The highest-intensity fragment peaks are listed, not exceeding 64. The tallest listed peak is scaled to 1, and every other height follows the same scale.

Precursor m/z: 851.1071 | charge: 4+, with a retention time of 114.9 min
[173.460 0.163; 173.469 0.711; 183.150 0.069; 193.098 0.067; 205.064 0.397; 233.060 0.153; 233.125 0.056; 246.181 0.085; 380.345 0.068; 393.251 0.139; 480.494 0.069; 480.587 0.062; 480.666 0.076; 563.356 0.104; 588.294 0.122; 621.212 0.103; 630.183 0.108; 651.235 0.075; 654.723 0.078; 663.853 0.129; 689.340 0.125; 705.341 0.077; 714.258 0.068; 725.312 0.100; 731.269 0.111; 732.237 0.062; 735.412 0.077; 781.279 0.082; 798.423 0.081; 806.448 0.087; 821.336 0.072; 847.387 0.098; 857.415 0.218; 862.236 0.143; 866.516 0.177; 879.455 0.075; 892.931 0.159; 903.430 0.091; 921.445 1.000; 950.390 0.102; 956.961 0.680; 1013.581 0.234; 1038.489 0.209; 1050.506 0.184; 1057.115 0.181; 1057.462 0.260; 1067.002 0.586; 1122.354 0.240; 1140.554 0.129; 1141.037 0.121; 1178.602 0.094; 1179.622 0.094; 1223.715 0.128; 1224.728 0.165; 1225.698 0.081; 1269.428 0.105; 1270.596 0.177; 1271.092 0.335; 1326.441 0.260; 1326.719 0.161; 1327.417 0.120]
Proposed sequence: C(cm)AC(cm)SN(deam)HEPYFGYAGAFNC(cm)LKEDAGDVAFVK
Estimated confidence: 0.95
PTMs: carboxymethylation on C1, carboxymethylation on C3, deamidation on N5 and carboxymethylation on C18
Formula: C149H209N35O51S3
Calculated monoisotopic mass: 3400.3999 Da
Precursor error: -0.2 ppm
Bonds covered: 16 of 29
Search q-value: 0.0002
Observed mass: 3400.399 Da
Identified fragments:
921.45,y17++
956.96,y18++
1067.00,y20++
205.06,a2+
1271.09,y23++ isotope
1326.44,b11+
1122.35,b9+
857.42,y15++
1038.49,y19++
1050.51,y10+
1057.12,y28+++
1270.60,y23++
892.93,y16++
233.06,b2+
862.24,b7+
393.25,y3+
1140.55,y21++
1269.43,b10+
563.36,y5+
847.39,y23+++
1178.60,y11+
806.45,y8+
246.18,y2+
654.72,b11-H2O++
735.41,y7+

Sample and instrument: Sample from Sus scrofa. Sample conditions: material: vocal fold; treatment: native (not decellularized). Digestion: trypsin. What were the spectra measured on? Orbitrap Fusion.